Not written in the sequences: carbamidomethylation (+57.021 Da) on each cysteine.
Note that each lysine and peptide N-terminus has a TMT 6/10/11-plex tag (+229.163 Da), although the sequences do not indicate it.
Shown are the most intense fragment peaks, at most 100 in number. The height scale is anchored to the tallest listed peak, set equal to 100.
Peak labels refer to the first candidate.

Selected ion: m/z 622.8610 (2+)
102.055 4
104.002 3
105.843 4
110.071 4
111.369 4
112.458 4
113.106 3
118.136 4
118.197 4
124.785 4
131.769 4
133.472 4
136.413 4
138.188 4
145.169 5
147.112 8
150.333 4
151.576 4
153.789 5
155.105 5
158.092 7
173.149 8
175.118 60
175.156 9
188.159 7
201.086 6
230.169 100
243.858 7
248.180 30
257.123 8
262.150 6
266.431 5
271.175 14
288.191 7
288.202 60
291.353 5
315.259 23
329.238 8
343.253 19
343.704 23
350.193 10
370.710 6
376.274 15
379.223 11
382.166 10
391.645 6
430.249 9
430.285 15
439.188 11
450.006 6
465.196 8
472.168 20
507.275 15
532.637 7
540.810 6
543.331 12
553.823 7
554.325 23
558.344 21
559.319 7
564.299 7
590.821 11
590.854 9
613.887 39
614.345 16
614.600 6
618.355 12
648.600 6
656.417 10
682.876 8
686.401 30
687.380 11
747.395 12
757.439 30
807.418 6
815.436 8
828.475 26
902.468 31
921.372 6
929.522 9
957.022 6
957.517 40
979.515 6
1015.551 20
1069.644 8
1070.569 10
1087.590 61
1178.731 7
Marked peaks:
y_1	175.118
y_2	288.202
y_5	559.319
y_6	687.380
y_7	815.436
y_8	902.468
b_1	343.253
b_2	430.285
b_3	558.344
b_4	686.401
b_5	757.439
b_6	828.475
b_7	957.517
y_1-NH3	158.092
y_2-NH3	271.175
a_1	315.259
a_7	929.522
p-NH3^2	614.345
immonium E	102.055
intact tag	230.169
Leading candidate: LSQQAAELR
Certainty: confident
Runners-up: none
Chemical formula: C50[13C]4H94N15[15N]O17
Calculated mass: 1243.7087 Da
Precursor mass error: -1.0 ppm
Bond coverage: 8 of 8
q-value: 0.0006
Observed mass: 1243.707 Da
Order taken from the database: none

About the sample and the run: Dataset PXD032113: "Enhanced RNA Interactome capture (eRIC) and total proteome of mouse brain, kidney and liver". The biological source of the sample is Mus musculus. Conditions of this sample: strain: C57BL/6J; genotype: wild type. The protein sample was treated with trypsin for digestion. Run on Orbitrap Fusion Lumos.